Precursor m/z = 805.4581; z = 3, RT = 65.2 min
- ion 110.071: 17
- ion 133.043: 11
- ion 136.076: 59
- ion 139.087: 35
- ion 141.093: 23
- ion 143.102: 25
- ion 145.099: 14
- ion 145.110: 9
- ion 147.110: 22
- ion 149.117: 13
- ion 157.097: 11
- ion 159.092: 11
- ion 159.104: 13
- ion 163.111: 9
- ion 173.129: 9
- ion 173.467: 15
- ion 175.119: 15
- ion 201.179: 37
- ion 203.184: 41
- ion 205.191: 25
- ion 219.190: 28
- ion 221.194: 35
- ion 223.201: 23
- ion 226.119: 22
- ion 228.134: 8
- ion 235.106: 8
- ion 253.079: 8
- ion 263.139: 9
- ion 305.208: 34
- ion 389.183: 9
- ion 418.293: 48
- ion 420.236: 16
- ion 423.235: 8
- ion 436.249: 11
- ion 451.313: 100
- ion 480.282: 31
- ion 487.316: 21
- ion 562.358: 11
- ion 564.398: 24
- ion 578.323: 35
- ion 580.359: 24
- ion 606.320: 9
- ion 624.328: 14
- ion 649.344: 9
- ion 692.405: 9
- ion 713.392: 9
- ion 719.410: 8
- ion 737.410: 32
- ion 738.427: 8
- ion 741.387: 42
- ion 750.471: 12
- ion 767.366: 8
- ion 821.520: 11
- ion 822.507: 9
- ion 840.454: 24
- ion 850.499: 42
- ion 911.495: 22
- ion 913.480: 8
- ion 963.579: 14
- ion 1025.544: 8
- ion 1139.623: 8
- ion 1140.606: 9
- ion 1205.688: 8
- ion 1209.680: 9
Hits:
1. (+304.21)-MSTLLINQPQYAWLK(+304.21) 0.99
Mods: an iTRAQ 8-plex tag on the N-terminus and an iTRAQ 8-plex tag on K15 | Monoisotopic mass: 2413.3653 Da | Mass error: -5.3 ppm | Share of listed intensity explained: 32% | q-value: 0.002 | Cleavage: one end was not made by the enzyme
Peak assignments:
| m/z | ion |
|---|---|
| 451.313 | y1 |
| 564.398 | y2 |
| 750.471 | y3 |
| 821.520 | y4 |
| 1209.680 | y7 |
| 436.249 | b1 |
| 624.328 | b3 |
| 737.410 | b4 |
| 850.499 | b5 |
| 963.579 | b6 |
| 1205.688 | b8 |
| 606.320 | b3-H2O |
| 719.410 | b4-H2O |
| 136.076 | Y immonium |
| 159.092 | W immonium |
| 305.208 | whole tag |

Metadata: Material from Sus scrofa domesticus was analysed. Experimental condition: run type: fraction series; strain: Duroc x Landrace x Large White crossbred; material: longissimus dorsi skeletal muscle; multiplexed diets: control (1.31% lysine), lysine deficiency (0.83% lysine), lysine rescue, pooled reference; fraction: 14. Digested with trypsin. The spectra come from Orbitrap Fusion, and fragmentation was by HCD.